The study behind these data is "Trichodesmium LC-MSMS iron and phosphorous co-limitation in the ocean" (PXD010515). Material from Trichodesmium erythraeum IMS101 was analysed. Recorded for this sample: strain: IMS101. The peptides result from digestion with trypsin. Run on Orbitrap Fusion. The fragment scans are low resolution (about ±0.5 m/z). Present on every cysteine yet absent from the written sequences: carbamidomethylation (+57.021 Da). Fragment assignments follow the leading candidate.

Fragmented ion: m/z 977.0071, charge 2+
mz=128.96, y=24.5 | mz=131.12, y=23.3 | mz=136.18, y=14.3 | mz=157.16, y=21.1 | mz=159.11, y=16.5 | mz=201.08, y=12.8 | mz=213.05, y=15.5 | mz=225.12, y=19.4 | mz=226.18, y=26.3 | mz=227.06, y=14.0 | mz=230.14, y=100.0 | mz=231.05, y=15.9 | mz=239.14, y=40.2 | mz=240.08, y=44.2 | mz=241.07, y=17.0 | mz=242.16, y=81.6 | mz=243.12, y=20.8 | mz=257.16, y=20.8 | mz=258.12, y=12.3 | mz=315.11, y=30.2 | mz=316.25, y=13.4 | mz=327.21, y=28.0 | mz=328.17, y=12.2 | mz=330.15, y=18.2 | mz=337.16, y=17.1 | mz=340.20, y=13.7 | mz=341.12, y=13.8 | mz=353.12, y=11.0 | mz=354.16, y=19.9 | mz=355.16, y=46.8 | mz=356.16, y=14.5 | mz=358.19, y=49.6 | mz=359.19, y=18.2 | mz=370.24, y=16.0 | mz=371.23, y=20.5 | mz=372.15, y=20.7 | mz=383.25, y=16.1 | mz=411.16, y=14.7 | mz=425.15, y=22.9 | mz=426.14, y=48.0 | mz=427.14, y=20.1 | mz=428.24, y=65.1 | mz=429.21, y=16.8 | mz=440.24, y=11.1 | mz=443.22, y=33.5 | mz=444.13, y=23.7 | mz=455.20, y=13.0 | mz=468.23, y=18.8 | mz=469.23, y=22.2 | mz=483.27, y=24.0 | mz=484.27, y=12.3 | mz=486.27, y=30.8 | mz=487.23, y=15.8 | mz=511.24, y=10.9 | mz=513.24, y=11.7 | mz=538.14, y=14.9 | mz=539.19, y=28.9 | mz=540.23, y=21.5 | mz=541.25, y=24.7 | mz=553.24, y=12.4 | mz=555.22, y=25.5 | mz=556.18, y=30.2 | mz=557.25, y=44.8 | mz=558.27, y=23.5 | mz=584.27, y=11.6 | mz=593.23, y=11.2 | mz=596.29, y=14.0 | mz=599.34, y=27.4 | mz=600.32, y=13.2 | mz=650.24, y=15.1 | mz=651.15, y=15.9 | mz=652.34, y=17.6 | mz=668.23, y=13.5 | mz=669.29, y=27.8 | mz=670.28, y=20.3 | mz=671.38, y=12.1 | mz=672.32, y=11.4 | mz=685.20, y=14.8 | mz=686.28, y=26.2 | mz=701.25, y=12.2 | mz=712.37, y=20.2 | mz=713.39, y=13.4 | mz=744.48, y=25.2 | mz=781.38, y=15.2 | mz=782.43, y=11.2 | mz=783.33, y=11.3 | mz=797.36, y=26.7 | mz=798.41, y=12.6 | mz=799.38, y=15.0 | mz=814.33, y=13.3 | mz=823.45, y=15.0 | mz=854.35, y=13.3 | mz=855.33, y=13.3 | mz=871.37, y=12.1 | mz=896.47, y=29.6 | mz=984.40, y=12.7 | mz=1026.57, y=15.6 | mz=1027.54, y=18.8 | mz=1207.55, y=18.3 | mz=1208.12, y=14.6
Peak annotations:
  159.11 imm(W)
  213.05 y2-NH3
  225.12 b2-NH3
  230.14 y2
  242.16 b2
  340.20 y3-H2O
  353.12 b3-H2O
  354.16 b3-NH3
  358.19 y3
  371.23 b3
  468.23 b4-NH3 or y4-H2O
  469.23 y4-NH3
  486.27 y4
  539.19 b5-NH3
  556.18 b5
  599.34 y5
  600.32 y5 13C
  668.23 b6-NH3
  685.20 b6
  712.37 y6
  797.36 b7-NH3
  798.41 b7-NH3 13C
  814.33 b7
  823.45 y7-NH3
  1026.57 y8
Putative peptide: IQENAEELWQLIQKPN [0.99]
Modified residues: none
Chemical formula: C87H137N23O28
Error: -0.4 ppm
Source protein: Ferredoxin--NADP reductase (Tery_3658, Q10YF4)
Residues: 342-357
Species: Trichodesmium erythraeum
Termini: one end was not made by the enzyme